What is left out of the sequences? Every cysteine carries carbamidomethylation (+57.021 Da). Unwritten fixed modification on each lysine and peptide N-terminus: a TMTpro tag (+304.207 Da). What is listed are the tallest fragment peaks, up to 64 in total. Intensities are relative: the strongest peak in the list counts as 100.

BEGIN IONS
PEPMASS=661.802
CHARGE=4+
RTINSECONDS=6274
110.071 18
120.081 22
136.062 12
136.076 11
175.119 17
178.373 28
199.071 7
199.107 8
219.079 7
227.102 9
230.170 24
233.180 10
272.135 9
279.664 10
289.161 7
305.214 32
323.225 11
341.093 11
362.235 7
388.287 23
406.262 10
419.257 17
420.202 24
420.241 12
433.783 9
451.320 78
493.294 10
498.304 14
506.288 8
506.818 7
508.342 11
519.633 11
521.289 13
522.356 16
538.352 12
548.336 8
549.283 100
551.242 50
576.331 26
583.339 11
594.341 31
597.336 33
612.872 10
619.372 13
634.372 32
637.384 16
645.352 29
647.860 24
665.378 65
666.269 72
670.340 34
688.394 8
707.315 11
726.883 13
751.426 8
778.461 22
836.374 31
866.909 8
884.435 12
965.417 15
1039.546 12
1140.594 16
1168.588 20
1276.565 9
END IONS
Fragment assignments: 666.269: y5 | 665.378: b4 | 551.242: y4 | 670.340: b10-98^2 | 305.214: tag ion | 836.374: y7 | 594.341: b3 | 576.331: b3-18 | 420.202: y3 | 778.461: b5 | 110.071: imm. H | 175.119: y1 | 637.384: a4 | 965.417: y8 | 726.883: b11-98^2 | 884.435: b14-98^2 | 707.315: y12-98^2 | 406.262: b1 | 493.294: b2 | 1276.565: y11-98 | 272.135: y2-17 | 289.161: y2
Putative peptide: TSTAIMSHHS[Phospho]LEEGLDMMNR
Estimated probability: 0.95
Modified residues: phosphorylation on S10 | Elemental formula: C99[13C]7H176N29[15N]2O39PS3 | Calculated mass: 2643.1817 Da | Intensity explained: 42% | Protein match: PABIR family member 2 (Pabir2, Q6NZE7) | Residues: 49-68 | Protein's organism: Mus musculus | Precursor neutral mass: 2643.179 Da

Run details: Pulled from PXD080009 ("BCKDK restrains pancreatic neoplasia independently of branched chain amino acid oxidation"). The biological source of the sample is Mus musculus. Experimental condition: material: pancreas tissue; extract: phosphopeptide enrichment (Fe-NTA). Proteins were cut into peptides with trypsin. The mass spectrometer used was Orbitrap Fusion Lumos, with HCD as the fragmentation method.